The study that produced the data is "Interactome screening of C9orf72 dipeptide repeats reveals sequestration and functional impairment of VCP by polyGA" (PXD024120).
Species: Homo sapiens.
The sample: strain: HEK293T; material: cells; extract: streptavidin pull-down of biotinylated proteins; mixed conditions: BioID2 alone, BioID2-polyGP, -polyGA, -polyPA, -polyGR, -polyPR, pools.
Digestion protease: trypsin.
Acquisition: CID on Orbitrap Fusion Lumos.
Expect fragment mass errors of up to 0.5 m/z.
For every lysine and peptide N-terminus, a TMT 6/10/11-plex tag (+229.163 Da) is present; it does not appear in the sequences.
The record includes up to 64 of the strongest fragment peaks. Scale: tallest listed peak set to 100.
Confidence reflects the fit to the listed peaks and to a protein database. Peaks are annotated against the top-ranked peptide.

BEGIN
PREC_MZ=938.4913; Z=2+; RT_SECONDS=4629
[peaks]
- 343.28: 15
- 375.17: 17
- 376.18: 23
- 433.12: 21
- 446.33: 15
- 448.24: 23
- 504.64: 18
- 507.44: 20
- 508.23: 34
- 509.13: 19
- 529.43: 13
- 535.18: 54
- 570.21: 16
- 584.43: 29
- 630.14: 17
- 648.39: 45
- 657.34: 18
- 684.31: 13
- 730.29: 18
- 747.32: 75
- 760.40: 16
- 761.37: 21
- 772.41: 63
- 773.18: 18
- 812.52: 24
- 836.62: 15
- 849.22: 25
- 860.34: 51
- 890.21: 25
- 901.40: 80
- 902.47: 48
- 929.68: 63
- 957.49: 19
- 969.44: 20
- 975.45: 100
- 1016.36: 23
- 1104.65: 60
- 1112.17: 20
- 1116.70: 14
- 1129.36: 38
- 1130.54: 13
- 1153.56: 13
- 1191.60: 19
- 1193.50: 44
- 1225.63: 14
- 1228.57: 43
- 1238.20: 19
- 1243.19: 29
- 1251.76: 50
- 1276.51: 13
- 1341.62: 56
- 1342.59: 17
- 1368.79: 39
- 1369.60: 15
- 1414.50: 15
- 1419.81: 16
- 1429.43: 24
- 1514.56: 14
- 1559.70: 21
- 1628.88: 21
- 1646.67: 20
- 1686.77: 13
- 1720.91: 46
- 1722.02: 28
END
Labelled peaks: b_7 = 975.45, y_7 = 901.40, b_5 = 747.32, y_6 = 772.41, precursor-H2O++ = 929.68, b_8 = 1104.65, y_11 = 1341.62, b_3 = 535.18, b_6 = 860.34, b_9 = 1251.76, y_7 isotope = 902.47, b_4 = 648.39, y_10 = 1228.57, y_9 = 1129.36, y_8 = 1016.36, b_2 = 448.24, y_13 = 1559.70, b_7-H2O = 957.49, y_3 = 375.17, b_4-H2O = 630.14, y_11 isotope = 1342.59, b_10 = 1414.50, y_9 isotope = 1130.54
Proposed peptide: SMSLVLDEFYSSLR
Confidence: high
Could also be: nothing close
Elemental formula: C81[13C]4H135N18[15N]O26S
Precursor mass error: +1.6 ppm
Matched intensity: 54%
Backbone bonds with an ion: 11 of 13
From protein: GPN-loop GTPase 1 (GPN1, Q9HCN4)